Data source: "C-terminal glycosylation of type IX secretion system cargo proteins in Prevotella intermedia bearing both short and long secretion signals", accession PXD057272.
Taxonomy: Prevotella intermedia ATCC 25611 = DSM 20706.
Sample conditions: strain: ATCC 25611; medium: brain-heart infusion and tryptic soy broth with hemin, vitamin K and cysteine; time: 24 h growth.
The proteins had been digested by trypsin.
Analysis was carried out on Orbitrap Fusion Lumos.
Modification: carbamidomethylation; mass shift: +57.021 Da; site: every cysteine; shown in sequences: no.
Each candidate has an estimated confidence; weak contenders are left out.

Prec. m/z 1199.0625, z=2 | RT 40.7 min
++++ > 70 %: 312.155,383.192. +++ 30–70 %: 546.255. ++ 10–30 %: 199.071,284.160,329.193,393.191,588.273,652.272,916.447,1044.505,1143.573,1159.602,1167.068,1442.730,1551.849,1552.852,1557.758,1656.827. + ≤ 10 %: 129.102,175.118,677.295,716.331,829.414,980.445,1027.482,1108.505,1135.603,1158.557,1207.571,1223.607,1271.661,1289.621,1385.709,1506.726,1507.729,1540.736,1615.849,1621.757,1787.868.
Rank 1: (+26.02)-DGLAYMVDGNKVQSLQGSDM(+15.99)AR
Probability: 0.90
PTMs: an acetaldehyde adduct on the N-terminus and oxidation on M20
Monoisotopic mass: 2396.1100 Da
Intensity explained: 85%
Bonds covered: 13 of 21
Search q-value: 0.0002
Measured neutral mass: 2396.110 Da
Peak labels: [(175.118, "y1 +R"), (393.191, "y3 +M(+15.99)A"), (652.272, "y6 +GSD"), (980.445, "y9 +SLQ"), (1108.505, "y10 +Q"), (1207.571, "y11 +V"), (1506.726, "y14 +GNK"), (1621.757, "y15 +D"), (199.071, "b2 +(+26.02)-DG"), (312.155, "b3 +L"), (383.192, "b4 +A"), (546.255, "b5 +Y"), (677.295, "b6 +M"), (1289.621, "b12"), (329.193, "y3-CH4SO"), (588.273, "y6-CH4SO"), (716.331, "y7-CH4SO"), (829.414, "y8-CH4SO"), (916.447, "y9-CH4SO"), (1044.505, "y10-CH4SO"), (1143.573, "y11-CH4SO"), (1271.661, "y12-CH4SO"), (1385.709, "y13-CH4SO"), (1442.730, "y14-CH4SO"), (1557.758, "y15-CH4SO"), (1656.827, "y16-CH4SO"), (1787.868, "y17-CH4SO"), (284.160, "a3"), (1167.068, "precursor-CH4SO++"), (1507.729, "y14 13C")]